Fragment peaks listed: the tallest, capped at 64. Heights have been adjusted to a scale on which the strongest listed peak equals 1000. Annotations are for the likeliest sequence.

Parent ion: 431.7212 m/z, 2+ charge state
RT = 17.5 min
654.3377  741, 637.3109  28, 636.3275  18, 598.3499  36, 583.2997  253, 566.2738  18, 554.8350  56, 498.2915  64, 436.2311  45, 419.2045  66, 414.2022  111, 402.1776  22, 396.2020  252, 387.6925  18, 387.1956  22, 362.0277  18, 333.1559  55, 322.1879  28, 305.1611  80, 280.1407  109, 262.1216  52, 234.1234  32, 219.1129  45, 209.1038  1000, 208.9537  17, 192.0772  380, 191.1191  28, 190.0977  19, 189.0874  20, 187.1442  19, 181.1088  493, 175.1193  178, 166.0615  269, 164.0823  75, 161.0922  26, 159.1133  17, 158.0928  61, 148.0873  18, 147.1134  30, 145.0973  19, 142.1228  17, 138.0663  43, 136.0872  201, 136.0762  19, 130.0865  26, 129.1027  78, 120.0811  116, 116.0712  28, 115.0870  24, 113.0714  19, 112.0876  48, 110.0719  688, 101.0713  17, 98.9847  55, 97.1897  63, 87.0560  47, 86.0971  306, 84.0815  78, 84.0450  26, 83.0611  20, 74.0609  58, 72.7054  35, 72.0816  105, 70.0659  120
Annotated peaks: {"y1+": 175.1193, "y2+": 322.1879, "y3+": 436.2311, "y4+": 583.2997, "y5+": 654.3377, "y6++": 396.2020, "b2+": 209.1038, "b3+": 280.1407, "y1-NH3+": 158.0928, "y2-NH3+": 305.1611, "y3-NH3+": 419.2045, "y4-NH3+": 566.2738, "y5-NH3+": 637.3109, "y6-NH3++": 387.6925, "b5-H2O++": 262.1216, "a2+": 181.1088, "internal AF-CO": 191.1191, "internal AF": 219.1129, "internal AFN": 333.1559, "Imm-N": 87.0560, "Imm-H": 110.0719, "Imm-R-NH3": 112.0876, "Imm-F": 120.0811}
Ranking: {"AHAFNFR": "99%"}
Chemical formula: C40H55N13O9; Theoretical neutral mass: 861.4246 Da; Mass error: +3.8 ppm; Cleavages seen: 6 of 6; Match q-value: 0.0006

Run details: Conditions of this sample: material: dried whole insect powder. For digestion, trypsin was used. What were the spectra measured on? Q Exactive HF.